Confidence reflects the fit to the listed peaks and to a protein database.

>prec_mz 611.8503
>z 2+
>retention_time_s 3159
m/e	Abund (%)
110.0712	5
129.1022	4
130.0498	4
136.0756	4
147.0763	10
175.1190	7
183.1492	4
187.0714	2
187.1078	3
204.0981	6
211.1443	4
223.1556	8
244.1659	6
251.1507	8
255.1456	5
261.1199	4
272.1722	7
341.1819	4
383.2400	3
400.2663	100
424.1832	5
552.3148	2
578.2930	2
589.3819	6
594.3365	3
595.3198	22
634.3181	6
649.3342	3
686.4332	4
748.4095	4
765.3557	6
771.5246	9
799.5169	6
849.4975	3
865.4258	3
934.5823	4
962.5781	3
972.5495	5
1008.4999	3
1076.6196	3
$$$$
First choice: HIKPLPIYGGQ, confident, 99%
Error: -0.8 ppm
Bond coverage: 7 of 10
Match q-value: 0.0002
Precursor neutral mass: 1221.686 Da
Peptide ends: one end was not made by the enzyme
Stretches of unproven order: H1-I2, K3-L5
Fragment assignments: 110.0712 immonium H, 130.0498 y1-NH3, 136.0756 immonium Y, 147.0763 y1, 183.1492 int. PL-CO, 187.0714 y2-NH3, 204.0981 y2, 211.1443 int. PL, 223.1556 a2, 251.1507 b2, 261.1199 y3, 400.2663 b7^2, 424.1832 y4, 589.3819 b5, 634.3181 y6, 686.4332 b6, 771.5246 a7, 799.5169 b7, 934.5823 a8, 962.5781 b8, 972.5495 y9, 1076.6196 b10

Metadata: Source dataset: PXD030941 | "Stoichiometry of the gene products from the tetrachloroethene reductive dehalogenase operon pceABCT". Cell-free extracts and soluble and membrane fractions from cultures grown on H2 with tetrachloroethene were analysed by discovery shotgun proteomics. These runs guided peptide selection for a targeted, heavy-peptide quantification. Protein cleavage by trypsin. The instrument in this experiment was Orbitrap Exploris 480.